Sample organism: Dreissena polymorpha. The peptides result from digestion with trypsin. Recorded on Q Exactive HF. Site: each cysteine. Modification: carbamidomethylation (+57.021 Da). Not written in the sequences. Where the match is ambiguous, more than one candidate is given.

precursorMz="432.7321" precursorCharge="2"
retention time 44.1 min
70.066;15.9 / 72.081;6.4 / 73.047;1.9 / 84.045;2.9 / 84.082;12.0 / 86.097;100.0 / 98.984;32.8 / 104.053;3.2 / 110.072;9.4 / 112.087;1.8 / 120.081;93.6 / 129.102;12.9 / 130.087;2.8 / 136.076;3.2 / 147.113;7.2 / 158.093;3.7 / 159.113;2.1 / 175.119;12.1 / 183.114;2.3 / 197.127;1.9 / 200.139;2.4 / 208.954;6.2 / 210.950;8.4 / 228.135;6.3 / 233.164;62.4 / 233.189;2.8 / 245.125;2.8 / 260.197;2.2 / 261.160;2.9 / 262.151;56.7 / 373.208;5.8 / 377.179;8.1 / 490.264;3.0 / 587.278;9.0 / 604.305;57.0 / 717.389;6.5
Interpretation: FLNLSDR, fairly confident / FLNLDSR, doubtful
Modifications: none
Theoretical neutral mass: 863.4501 Da
Intensity explained: 65%
Bonds covered: 5 of 6
Protein: VLRF1 domain-containing protein (DPMN_062728, A0A9D4CA16)
Precursor neutral mass: 863.450 Da
Residues whose order the peaks leave open: S5-D6
Labelled peaks, taking the likeliest candidate: 86.097: imm L/I | 112.087: imm R-NH3 | 120.081: imm F | 158.093: y1-NH3 | 175.119: y1 | 200.139: int. LN-CO | 228.135: int. LN | 233.164: a2 | 261.160: b2 | 377.179: y3 | 490.264: y4 | 587.278: y5-NH3 | 604.305: y5 | 717.389: y6